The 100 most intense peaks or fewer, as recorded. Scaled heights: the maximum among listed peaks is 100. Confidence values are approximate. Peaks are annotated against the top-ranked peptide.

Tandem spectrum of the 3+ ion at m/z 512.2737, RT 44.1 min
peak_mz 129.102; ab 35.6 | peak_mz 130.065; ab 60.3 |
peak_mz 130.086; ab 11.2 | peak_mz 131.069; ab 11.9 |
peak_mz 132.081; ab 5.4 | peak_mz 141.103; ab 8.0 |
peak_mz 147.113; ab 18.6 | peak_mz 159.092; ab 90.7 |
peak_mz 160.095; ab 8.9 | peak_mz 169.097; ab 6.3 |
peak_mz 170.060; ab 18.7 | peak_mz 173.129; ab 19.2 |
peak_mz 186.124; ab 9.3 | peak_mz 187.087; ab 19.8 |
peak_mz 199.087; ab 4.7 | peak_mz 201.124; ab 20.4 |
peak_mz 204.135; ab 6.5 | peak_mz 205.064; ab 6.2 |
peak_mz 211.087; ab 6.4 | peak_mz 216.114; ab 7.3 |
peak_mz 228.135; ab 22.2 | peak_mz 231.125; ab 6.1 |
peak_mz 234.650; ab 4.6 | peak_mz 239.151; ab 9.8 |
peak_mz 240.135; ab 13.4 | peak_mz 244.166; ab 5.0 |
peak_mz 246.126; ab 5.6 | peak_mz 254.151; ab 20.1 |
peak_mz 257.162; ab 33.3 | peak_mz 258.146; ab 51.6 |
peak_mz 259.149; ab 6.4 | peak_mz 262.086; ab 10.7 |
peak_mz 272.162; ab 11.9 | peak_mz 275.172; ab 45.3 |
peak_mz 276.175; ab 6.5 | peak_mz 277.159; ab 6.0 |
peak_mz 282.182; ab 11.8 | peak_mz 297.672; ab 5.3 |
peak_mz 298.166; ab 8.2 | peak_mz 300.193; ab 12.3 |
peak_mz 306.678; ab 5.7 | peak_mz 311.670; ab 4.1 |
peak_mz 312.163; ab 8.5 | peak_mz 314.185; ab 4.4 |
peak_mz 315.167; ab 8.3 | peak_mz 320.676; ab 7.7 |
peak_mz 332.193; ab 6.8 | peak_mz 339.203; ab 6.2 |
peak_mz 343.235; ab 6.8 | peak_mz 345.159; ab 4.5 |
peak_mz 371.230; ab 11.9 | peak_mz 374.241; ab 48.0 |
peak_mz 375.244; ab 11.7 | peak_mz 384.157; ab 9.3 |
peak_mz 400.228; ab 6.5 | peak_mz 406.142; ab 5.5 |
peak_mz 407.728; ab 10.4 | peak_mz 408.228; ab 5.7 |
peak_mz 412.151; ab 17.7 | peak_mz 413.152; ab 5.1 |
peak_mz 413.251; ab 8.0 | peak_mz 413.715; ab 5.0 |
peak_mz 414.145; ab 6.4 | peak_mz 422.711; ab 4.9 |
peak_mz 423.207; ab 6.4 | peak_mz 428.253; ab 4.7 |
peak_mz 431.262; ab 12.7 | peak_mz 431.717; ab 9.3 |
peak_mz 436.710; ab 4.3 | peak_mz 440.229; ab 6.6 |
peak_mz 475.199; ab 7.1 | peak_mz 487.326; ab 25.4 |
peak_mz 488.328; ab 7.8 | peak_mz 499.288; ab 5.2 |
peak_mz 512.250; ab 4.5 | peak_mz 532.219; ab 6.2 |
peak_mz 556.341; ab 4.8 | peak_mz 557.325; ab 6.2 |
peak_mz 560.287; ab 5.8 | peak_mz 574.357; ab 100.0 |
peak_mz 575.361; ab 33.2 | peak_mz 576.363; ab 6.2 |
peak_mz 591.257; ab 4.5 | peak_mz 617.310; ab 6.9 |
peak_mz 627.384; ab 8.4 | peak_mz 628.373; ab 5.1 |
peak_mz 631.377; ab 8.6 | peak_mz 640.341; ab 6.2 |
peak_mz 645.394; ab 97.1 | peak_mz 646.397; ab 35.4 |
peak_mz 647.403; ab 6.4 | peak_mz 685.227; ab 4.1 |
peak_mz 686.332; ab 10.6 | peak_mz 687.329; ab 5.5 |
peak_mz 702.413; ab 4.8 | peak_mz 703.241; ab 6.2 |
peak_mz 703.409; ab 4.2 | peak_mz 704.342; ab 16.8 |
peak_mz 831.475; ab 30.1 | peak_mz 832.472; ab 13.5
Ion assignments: y(1) +K (147.113) | y(2) +Q (275.172) | y(3) +V (374.241) | y(4) +L (487.326) | y(4)^2 (244.166) | y(5) +S (574.357) | y(6) +A (645.394) | y(7) +W (831.475) | b(3) +[Carbamidomethyl]-IKN (413.251) | b(4) +M[Oxidation] (560.287) | b(5) +G (617.310) | b(6) +S (704.342) | y(1)-18 (129.102) | y(1)-17 (130.086) | y(2)-18 (257.162) | y(2)-17 (258.146) | y(5)-18 (556.341) | y(6)-18 (627.384) | y(6)-17 (628.373) | y(7)-17^2 (407.728) | b(2)-17 (282.182) | b(2)-18^2 (141.103) | b(6)-64 (640.341) | b(6)-18 (686.332) | b(7)-18^2 (436.710) | internal SL-28 (173.129) | internal SL (201.124) | internal M[Oxidation]G (205.064) | internal VQ (228.135) | internal ASL-18 (254.151) | internal NM[Oxidation] (262.086) | internal ASL (272.162) | internal SLV (300.193) | internal SWA (345.159) | internal ASLV (371.230) | internal NM[Oxidation]GS (406.142) | internal SLVQ (428.253) | Imm-W (159.092) | Imm-W+i (160.095) | y(2)-17+i (259.149) | y(2)+i (276.175) | y(3)+i (375.244) | y(7)-17^2+i (408.228) | y(4)+i (488.328) | y(5)+i (575.361) | y(5)+2i (576.363) | y(6)+i (646.397) | y(6)+2i (647.403) | b(6)-18+i (687.329) | y(7)+i (832.472)
Best hit: [Carbamidomethyl]-IKNM[Oxidation]GSWASLVQK, 45%; alternatively IK[Carbamidomethyl]NM[Oxidation]GSWASLVQK, 25%; alternatively something else, 30%
Too few site-determining ions to place the modification firmly.
Observed mass: 1533.799 Da

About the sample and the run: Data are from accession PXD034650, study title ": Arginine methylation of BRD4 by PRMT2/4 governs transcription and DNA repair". Origin (species): Homo sapiens. The sample: strain: HEK293T; material: Myc-BRD4 immunoprecipitate gel band; genotype: overexpression of Myc-BRD4. For digestion, trypsin was used. Note that the data were acquired on Orbitrap Fusion Lumos with HCD fragmentation.